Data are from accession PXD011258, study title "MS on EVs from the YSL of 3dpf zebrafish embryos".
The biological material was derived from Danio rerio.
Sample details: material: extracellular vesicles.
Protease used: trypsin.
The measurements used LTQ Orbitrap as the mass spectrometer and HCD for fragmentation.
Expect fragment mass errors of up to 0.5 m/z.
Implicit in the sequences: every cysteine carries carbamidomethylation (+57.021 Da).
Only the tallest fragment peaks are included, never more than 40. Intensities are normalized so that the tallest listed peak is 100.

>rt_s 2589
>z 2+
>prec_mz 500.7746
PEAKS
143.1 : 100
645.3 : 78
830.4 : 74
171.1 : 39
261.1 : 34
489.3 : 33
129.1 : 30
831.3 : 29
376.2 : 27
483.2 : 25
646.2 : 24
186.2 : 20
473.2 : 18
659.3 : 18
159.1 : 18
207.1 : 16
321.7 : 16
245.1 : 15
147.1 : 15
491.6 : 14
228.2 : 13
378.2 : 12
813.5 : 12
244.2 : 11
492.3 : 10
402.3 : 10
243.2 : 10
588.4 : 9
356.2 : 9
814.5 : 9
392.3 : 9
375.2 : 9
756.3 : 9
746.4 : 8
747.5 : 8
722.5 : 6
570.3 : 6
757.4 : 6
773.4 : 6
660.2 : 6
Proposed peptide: GLGQGVLDNK [0.99]
PTMs: none
Bonds covered: 8 of 9
Source protein: Alpha-mannosidase (man2a1, A0A0R4IVS5)
Protein positions: 971-980
Protein's organism: Danio rerio
Precursor neutral mass: 999.535 Da
Order not fixed by the main ion series: G1-L2
Fragment ions: 129.1: y_1-H2O, 143.1: a_2, 147.1: y_1, 171.1: b_2, 228.2: b_3, 243.2: y_2-H2O, 244.2: y_2-NH3, 261.1: y_2, 356.2: b_4, 376.2: y_3, 489.3: y_4, 491.6: p-H2O 2+, 570.3: y_5-H2O, 588.4: y_5, 645.3: y_6, 646.2: y_6 isotope, 722.5: b_8-H2O, 756.3: y_7-NH3, 773.4: y_7, 830.4: y_8, 831.3: y_8 isotope